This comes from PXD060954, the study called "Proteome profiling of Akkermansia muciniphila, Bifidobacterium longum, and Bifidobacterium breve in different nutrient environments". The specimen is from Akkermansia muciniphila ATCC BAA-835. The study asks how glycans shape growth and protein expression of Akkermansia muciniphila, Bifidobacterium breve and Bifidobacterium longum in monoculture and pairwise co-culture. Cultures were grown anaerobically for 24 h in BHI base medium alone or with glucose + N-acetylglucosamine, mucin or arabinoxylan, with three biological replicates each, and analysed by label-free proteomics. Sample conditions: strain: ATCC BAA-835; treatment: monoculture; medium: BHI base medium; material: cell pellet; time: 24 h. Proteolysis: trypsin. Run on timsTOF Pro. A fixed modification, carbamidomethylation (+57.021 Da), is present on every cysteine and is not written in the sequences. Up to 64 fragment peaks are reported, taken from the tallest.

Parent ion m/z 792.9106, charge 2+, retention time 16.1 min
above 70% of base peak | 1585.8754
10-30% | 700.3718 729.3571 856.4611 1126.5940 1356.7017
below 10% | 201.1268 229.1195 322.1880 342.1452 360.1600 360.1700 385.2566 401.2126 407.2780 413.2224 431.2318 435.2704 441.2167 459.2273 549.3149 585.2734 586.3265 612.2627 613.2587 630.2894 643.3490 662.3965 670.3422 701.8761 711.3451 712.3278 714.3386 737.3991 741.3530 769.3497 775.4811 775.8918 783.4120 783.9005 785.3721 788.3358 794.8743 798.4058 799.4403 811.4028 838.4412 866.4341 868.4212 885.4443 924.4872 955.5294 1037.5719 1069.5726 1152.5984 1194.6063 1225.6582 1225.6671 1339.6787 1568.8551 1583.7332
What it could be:
1. EVMVGNVGVGGSNPIR (very strong)
Mods: none
Elemental formula: C66H113N21O22S
Error: -1.5 ppm
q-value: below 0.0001
Source protein: 4-hydroxy-3-methylbut-2-en-1-yl diphosphate synthase (flavodoxin) (ispG, B2UKT9)
Protein positions: 19-34
Measured neutral mass: 1583.807 Da
Identified fragments: y3 at 385.2566 | y5 at 586.3265 | y6 at 643.3490 | y7 at 700.3718 | y8 at 799.4403 | y9 at 856.4611 | y10 at 955.5294 | y11 at 1069.5726 | y12 at 1126.5940 | y13 at 1225.6671 | y14 at 1356.7017 | b2 at 229.1195 | b3 at 360.1600 | b4 at 459.2273 | b6 at 630.2894 | b7 at 729.3571 | b9 at 885.4443 | y14-NH3 at 1339.6787 | y14-NH3++ at 670.3422 | b3-H2O at 342.1452 | b4-H2O at 441.2167 | b6-NH3 at 613.2587 | b7-H2O at 711.3451 | b7-NH3 at 712.3278 | b8-NH3 at 769.3497 | b9-NH3 at 868.4212 | a4 at 431.2318 | p-H2O++ at 783.9005
Probable co-eluting peptide: IAHLNLLPQGQPER, charge 2, m/z 793.44; its peaks: b3 at 322.1880 | y3 at 401.2126 | b4 at 435.2704 | b5 at 549.3149 | b6 at 662.3965 | b7 at 775.4811 | y7 at 811.4028 | y8 at 924.4872 | y9 at 1037.5719